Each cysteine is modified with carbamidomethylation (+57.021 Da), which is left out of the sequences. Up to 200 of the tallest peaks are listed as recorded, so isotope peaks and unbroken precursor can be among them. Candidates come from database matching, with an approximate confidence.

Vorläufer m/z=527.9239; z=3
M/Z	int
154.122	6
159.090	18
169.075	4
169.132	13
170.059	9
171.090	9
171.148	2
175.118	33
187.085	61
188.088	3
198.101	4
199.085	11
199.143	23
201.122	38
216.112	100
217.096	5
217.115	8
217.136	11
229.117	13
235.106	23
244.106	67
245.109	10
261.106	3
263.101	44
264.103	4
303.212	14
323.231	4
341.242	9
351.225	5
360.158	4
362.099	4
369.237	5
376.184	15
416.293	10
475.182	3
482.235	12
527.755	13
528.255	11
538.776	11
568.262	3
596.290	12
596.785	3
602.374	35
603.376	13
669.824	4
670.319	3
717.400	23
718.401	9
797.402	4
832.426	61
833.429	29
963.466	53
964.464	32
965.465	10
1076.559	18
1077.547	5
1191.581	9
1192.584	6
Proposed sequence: GWFDLMDDWLKR, high
PTMs: none
Elemental formula: C74H104N18O19S
Precursor error: +3.3 ppm
Intensity explained: 77%
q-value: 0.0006
Observed mass: 1580.750 Da
Stretches of unproven order: G1-W2
Fragment assignments: 216.112 a2, 244.106 b2, 832.426 y6, 963.466 y7, 263.101 internal FD, 201.122 internal DL-CO, 602.374 y4, 175.118 y1, 964.464 y7 iso1, 833.429 y6 iso1, 717.400 y5, 235.106 internal FD-CO, 1076.559 y8, 159.090 immonium W, 376.184 internal FDL, 303.212 y2, 603.376 y4 iso1, 229.117 internal DL, 482.235 y7++, 596.290 y9++, 538.776 y8++, 416.293 y3, 245.109 b2 iso1, 965.465 y7 iso2, 718.401 y5 iso1, 1191.581 y9, 217.115 a2 iso1, 1192.584 y9 iso1, 669.824 y10++, 264.103 internal FD iso1, 362.099 internal MDD, 360.158 internal DLM, 670.319 y10++ iso1, 475.182 internal DLMD

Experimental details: Proteolysis: trypsin. Instrument used: Q Exactive.